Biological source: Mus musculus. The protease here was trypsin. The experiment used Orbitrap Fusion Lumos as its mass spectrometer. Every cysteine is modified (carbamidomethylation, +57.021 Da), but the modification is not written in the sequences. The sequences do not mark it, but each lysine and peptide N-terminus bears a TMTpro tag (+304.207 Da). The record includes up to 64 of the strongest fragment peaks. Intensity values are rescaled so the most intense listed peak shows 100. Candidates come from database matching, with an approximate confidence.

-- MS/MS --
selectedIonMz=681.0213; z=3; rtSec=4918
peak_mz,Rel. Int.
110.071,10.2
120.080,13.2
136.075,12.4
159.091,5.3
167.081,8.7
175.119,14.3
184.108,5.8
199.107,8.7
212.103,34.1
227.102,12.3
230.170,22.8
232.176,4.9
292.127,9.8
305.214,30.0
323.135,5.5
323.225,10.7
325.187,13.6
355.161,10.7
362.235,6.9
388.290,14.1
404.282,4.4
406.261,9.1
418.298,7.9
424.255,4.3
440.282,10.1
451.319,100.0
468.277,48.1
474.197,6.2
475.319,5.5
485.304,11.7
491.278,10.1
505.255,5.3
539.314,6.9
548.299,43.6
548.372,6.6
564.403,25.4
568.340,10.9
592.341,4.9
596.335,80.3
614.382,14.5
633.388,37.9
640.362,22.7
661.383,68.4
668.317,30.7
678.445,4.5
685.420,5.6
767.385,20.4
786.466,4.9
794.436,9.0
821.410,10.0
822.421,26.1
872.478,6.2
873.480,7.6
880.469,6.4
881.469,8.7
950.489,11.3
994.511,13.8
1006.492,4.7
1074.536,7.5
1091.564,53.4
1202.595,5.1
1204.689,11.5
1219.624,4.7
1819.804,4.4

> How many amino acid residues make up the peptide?
Peptide length = 14 residues.

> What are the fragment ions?
y1 +R 175.119, y4 +QMA 505.255, y5 +Y 668.317, y6 +V 767.385, y7 +L 880.469, y8 +N 994.511, y9 +P 1091.564, y10 +Q 1219.624, b1 +Y 468.277, b2 +Q 596.335, b5 +PEQ 950.489, y9-NH3 1074.536, y10-NH3 1202.595, a1 440.282, a2 568.340, int PNL 325.187, int QPE 355.161, int PNLV 424.255, immonium Y 136.075, tag ion 305.214

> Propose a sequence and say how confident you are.
YQPEQPNLVYQMAR [confident, 99%]
Further peaks fit a co-eluting peptide: GEGLPNFDNNNIK/3 at m/z 680.71, with y1 451.319, b2 491.278, b3 548.299, y2 564.403, b4 661.383, y3 678.445, b6 872.478